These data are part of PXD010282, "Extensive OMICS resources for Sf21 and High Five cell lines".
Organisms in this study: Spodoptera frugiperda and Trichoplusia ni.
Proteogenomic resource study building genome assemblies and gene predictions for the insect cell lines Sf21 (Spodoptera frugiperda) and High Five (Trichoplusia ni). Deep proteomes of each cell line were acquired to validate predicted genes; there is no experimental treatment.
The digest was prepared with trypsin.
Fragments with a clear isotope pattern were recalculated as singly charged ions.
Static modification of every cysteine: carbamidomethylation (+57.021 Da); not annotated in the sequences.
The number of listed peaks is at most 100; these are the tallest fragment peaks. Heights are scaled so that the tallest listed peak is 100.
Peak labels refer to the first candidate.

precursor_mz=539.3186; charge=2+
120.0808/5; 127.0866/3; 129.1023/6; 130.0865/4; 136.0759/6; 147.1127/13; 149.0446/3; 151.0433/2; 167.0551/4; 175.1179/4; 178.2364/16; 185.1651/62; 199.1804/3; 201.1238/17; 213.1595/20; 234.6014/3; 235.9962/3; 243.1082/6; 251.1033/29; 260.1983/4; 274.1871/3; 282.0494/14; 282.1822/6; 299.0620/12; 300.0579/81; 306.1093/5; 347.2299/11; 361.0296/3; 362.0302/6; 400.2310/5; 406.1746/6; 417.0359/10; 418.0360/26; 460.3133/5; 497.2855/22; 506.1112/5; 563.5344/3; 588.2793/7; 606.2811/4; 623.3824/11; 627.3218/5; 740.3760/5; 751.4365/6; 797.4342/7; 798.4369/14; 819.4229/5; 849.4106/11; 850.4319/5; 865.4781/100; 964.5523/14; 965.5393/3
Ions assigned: 147.1127 is y(1); 260.1983 is y(2); 347.2299 is y(3); 460.3133 is y(4); 623.3824 is y(5); 751.4365 is y(6); 865.4781 is y(7); 964.5523 is y(8); 213.1595 is b(2); 129.1023 is y(1)-18; 130.0865 is y(1)-17; 185.1651 is a(2); 201.1238 is int LS; 243.1082 is int NQ; 406.1746 is int NQY; 136.0759 is imm. Y
Sequence: LVNQYLSIK
Estimated confidence: 0.99
Molecular formula: C50H84N12O14
Calculated mass: 1076.6230 Da
Precursor error: -0.3 ppm
Bond coverage: 8 of 8
From protein: Replication factor C subunit 4 (LOC113492824, A0A7E5VDE4)
Taxon: Trichoplusia ni
Neutral mass: 1076.623 Da
Order not fixed by the main ion series: none